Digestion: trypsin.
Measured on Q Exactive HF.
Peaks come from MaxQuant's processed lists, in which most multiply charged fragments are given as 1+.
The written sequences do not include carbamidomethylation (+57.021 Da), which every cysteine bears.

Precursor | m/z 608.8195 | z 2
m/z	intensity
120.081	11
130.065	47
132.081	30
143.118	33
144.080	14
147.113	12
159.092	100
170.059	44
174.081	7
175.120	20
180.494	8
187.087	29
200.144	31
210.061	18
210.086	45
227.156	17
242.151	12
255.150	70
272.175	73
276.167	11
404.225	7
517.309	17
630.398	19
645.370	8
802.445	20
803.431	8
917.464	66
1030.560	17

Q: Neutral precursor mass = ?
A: In daltons, 1215.624, from (m/z − 1.00728) × 2.

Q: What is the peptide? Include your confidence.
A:
1. WLDGDILQTR - 0.99

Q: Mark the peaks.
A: [(159.092, "immonium W"), (175.120, "y1"), (242.151, "int(LQ)"), (272.175, "a2"), (276.167, "y2"), (404.225, "y3"), (517.309, "y4"), (630.398, "y5"), (802.445, "y7"), (917.464, "y8"), (1030.560, "y9")]

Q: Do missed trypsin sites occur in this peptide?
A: None.